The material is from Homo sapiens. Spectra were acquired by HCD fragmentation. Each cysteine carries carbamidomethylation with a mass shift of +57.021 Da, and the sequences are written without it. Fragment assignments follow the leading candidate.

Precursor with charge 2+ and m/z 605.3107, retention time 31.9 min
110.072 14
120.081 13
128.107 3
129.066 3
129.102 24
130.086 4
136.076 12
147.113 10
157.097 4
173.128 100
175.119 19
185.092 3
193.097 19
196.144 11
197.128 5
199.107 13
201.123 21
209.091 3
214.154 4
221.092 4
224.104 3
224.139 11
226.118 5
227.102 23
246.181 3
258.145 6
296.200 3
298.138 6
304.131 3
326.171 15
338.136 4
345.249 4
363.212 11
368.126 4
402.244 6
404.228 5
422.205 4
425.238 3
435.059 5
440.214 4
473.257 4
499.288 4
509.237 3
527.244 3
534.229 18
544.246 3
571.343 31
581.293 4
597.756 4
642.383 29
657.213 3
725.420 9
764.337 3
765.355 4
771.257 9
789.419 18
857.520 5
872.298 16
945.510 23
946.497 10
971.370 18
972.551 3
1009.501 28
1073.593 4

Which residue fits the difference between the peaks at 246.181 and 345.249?
Gap of 99.068 observed, consistent with residue mass 99.068 for valine (V).

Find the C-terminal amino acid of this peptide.
Lysine (K).

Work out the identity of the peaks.
129.102  y1-H2O
130.086  y1-NH3
136.076  immonium Y
147.113  y1
173.128  a2
201.123  b2
246.181  y2
258.145  b3
298.138  internal-APE
326.171  internal-PEV
345.249  y3
368.126  internal-GYM(ox)
425.238  internal-PEVV
571.343  y5
642.383  y6
725.420  y7-CH4SO
789.419  y7
1009.501  y9

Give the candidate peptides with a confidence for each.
{"TVGYM(ox)APEVVK": "confident, 99%"}

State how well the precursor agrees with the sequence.
Theory gives m/z 605.3128; the error is then -3.5 ppm.

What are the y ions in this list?
y1, y2, y3, y5, y6, y7 and y9.